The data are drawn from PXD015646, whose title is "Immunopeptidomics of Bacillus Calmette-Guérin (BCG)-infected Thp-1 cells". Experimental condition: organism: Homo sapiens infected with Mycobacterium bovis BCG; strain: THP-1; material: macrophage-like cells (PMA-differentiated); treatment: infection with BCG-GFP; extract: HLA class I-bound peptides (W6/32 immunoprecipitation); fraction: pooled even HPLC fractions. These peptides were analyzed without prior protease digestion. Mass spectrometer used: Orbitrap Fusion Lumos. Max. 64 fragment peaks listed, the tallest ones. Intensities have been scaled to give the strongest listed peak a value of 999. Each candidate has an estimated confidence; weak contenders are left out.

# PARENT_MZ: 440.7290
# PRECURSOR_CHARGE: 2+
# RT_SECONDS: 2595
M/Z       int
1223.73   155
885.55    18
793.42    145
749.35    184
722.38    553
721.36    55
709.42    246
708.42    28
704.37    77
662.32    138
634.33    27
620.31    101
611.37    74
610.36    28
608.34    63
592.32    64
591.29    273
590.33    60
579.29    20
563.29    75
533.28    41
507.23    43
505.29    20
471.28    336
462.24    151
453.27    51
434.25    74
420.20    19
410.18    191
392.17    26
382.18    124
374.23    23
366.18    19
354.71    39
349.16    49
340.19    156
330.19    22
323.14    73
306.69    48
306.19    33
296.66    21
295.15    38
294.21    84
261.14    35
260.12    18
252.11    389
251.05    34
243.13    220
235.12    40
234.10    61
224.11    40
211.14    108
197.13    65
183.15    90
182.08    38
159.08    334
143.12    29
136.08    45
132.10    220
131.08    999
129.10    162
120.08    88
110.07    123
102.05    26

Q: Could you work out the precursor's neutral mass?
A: Using (m/z − 1.00728) × 2, the mass is 879.443 Da.

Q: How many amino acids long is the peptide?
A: 9 residues in total.

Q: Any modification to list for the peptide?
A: Modifications to report: none.

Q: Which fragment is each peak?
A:
- 102.05: Imm-E
- 110.07: Imm-H
- 131.08: a2
- 132.10: y1
- 159.08: b2
- 183.15: int. PL-CO
- 211.14: int. PL
- 235.12: int. HP
- 243.13: y2-H2O
- 252.11: int. GGH
- 261.14: y2
- 323.14: int. AGGH
- 340.19: int. PLE
- 349.16: int. GGHP
- 366.18: b8-H2O++
- 374.23: y3
- 382.18: a5
- 392.17: b5-H2O
- 410.18: b5
- 453.27: y4-H2O
- 471.28: y4
- 507.23: b6
- 590.33: y5-H2O
- 592.32: a7
- 608.34: y5
- 620.31: b7
- 704.37: y7-H2O
- 721.36: a8
- 722.38: y7
- 749.35: b8
- 793.42: y8

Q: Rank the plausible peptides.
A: SAGGHPLEL
Assignment confidence: almost certain

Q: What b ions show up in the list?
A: b2, b5, b6, b7 and b8.